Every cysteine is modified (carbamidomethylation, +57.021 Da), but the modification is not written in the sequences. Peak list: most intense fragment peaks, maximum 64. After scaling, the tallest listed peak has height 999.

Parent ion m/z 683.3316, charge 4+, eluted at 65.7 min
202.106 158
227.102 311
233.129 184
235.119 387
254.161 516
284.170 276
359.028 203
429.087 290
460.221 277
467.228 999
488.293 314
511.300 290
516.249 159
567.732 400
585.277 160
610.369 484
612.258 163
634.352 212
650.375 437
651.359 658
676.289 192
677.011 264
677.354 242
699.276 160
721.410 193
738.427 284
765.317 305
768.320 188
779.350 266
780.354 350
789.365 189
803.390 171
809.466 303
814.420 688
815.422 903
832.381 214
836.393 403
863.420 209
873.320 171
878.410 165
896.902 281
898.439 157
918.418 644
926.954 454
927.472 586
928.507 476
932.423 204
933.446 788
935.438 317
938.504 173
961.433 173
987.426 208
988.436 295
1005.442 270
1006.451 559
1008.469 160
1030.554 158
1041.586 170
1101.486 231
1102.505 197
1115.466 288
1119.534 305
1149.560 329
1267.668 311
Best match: MKDQDFLGAAEKEAEEEAQVNLHK
Conf.: 90%
Next best: none close
Molecular formula: C116H184N32O42S
Bond coverage: 11 of 23
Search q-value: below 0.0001
Assignments:
202.106 158 unassigned
227.102 311 unassigned
233.129 184 unassigned
235.119 387 unassigned
254.161 516 unassigned
284.170 276 y2
359.028 203 unassigned
429.087 290 unassigned
460.221 277 unassigned
467.228 999 unassigned
488.293 314 unassigned
511.300 290 y4
516.249 159 unassigned
567.732 400 unassigned
585.277 160 unassigned
610.369 484 y5
612.258 163 unassigned
634.352 212 unassigned
650.375 437 unassigned
651.359 658 unassigned
676.289 192 unassigned
677.011 264 unassigned
677.354 242 unassigned
699.276 160 unassigned
721.410 193 y6-NH3
738.427 284 y6
765.317 305 b6
768.320 188 unassigned
779.350 266 unassigned
780.354 350 unassigned
789.365 189 unassigned
803.390 171 unassigned
809.466 303 y7
814.420 688 unassigned
815.422 903 unassigned
832.381 214 b15++
836.393 403 unassigned
863.420 209 unassigned
873.320 171 unassigned
878.410 165 b7
896.902 281 b16++
898.439 157 y16++
918.418 644 b8-NH3
926.954 454 y17++
927.472 586 unassigned
928.507 476 unassigned
932.423 204 unassigned
933.446 788 unassigned
935.438 317 b8
938.504 173 y8
961.433 173 b17++
987.426 208 unassigned
988.436 295 b18-NH3++
1005.442 270 unassigned
1006.451 559 b9
1008.469 160 unassigned
1030.554 158 unassigned
1041.586 170 unassigned
1101.486 231 b20-H2O++
1102.505 197 unassigned
1115.466 288 unassigned
1119.534 305 unassigned
1149.560 329 unassigned
1267.668 311 unassigned

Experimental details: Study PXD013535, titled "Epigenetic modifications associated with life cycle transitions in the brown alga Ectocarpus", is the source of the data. organism=Ectocarpus siliculosus. Sample conditions: strain: Ec32; material: histones from isolated nuclei; extract: acid-extracted histones, SDS-PAGE gel band, protease digest. The protein sample was treated with trypsin for digestion. These are HCD spectra acquired on Q Exactive HF-X.